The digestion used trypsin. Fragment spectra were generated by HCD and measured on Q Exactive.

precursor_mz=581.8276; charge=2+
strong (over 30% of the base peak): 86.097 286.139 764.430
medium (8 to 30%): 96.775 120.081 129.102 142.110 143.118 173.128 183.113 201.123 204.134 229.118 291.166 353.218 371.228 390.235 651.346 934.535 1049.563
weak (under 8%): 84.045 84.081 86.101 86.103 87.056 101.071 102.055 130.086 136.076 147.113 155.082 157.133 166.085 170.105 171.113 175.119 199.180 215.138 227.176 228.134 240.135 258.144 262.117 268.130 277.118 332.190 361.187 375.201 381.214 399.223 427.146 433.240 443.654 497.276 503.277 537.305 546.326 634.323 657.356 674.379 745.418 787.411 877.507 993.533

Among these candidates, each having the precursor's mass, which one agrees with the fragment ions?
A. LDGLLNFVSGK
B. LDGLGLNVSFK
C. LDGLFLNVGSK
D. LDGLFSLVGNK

Answer A: LDGLLNFVSGK. The number of matched b and y ions is 13 for A, 9 for B, 10 for C and 8 for D.

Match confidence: near certain, 99%
Fragment ions:
Imm-L/I 86.097
y7+ 764.430
b3+ 286.139
a2+ 201.123
y9+ 934.535
y6+ 651.346
b2+ 229.118
y3+ 291.166
internal GL-CO 143.118
y10+ 1049.563
a4+ 371.228
Imm-F 120.081
y4+ 390.235
y1-H2O+ 129.102
y2+ 204.134
b4+ 399.223
y1+ 147.113
y5+ 537.305
Imm-K-NH3 84.081
internal GL 171.113
a3+ 258.144
b4-H2O+ 381.214
internal LNF 375.201
y1-NH3+ 130.086
internal NF 262.117
y8+ 877.507
internal LL-CO 199.180
internal LN 228.134
internal NFV 361.187
internal LL 227.176
y6-NH3+ 634.323
Imm-N 87.056
b3-H2O+ 268.130